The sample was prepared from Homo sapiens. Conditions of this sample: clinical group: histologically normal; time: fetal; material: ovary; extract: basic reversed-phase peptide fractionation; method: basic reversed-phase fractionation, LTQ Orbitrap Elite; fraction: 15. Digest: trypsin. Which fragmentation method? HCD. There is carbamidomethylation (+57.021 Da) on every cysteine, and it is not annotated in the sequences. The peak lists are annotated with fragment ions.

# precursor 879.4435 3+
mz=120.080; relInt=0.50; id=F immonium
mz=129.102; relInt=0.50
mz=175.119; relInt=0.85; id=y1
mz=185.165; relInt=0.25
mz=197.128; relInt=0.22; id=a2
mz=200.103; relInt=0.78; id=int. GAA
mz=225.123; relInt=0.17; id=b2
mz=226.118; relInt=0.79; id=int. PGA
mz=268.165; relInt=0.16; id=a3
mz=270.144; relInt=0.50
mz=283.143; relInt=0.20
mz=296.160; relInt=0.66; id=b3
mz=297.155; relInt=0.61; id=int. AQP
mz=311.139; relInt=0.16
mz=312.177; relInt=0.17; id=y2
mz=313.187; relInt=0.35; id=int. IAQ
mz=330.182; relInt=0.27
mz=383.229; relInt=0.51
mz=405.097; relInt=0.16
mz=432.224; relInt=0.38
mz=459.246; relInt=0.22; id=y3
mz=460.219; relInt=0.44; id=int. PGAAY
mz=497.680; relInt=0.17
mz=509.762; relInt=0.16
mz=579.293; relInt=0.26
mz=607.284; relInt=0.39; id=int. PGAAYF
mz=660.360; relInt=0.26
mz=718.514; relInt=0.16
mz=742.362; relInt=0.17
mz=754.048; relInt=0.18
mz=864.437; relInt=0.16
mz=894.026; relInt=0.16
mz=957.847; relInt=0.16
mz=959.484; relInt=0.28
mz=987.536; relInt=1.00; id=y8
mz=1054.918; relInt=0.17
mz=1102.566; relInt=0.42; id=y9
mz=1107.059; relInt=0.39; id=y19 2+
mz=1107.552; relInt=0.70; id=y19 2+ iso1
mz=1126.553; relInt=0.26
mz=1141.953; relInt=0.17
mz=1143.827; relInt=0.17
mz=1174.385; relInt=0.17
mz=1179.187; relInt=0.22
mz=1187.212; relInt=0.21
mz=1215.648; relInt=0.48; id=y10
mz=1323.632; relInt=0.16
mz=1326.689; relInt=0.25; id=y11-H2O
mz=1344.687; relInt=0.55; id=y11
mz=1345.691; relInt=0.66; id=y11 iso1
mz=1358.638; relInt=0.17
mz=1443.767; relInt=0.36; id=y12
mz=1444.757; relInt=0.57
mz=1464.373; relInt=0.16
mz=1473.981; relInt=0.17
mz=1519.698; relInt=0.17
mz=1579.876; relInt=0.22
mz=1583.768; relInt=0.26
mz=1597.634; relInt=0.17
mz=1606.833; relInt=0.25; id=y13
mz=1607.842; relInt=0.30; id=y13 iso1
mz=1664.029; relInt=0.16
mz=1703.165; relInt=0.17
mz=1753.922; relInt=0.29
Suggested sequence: [-17.0265]-QIAQPGAAYFYVELDTGEKLFHR - confident
Calculated mass: 2635.3071 Da; Mass error: +0.6 ppm; Intensity explained: 56%; Bonds covered: 12 of 22; Neutral mass: 2635.309 Da; Stretches of unproven order: Q1-I2, P5-F10, T16-L20